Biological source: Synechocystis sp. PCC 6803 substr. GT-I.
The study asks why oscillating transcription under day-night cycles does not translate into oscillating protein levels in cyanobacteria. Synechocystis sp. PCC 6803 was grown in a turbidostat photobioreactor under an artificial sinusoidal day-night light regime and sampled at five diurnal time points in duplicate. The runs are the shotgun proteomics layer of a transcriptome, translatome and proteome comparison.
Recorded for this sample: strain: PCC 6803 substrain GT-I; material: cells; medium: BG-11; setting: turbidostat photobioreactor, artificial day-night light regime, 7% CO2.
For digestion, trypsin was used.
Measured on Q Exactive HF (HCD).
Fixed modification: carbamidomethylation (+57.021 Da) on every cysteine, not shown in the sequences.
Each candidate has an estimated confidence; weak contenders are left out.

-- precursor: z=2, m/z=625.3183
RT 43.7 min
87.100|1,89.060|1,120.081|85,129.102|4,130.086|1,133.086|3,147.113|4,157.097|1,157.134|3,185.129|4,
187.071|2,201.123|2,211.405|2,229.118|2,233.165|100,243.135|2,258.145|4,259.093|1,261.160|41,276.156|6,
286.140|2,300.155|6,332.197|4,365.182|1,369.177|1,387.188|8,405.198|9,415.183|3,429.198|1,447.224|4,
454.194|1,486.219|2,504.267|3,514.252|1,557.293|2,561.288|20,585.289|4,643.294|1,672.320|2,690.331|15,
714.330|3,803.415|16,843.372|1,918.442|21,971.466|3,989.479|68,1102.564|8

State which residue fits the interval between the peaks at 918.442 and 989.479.
That is a gap of 71.037, so it matches alanine (A) (residue mass 71.037).

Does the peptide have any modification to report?
None to report.

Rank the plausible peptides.
  FLADLEGVEEK [almost certain, 99%]

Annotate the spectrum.
y1	147.113
y2	276.156
y3	405.198
y4	504.267
y5	561.288
y6	690.331
y7	803.415
y8	918.442
y9	989.479
y10	1102.564
b2	261.160
b3	332.197
b4	447.224
y1-18	129.102
y1-17	130.086
y2-18	258.145
y3-18	387.188
y6-18	672.320
y9-18	971.466
a2	233.165
int GV	157.097
int LA-28	157.134
int LA	185.129
int AD	187.071
int DL-28	201.123
int DL	229.118
int LE	243.135
int EE	259.093
int EGV	286.140
int LAD	300.155
int DLEG	415.183
int ADLE	429.198
Imm-F	120.081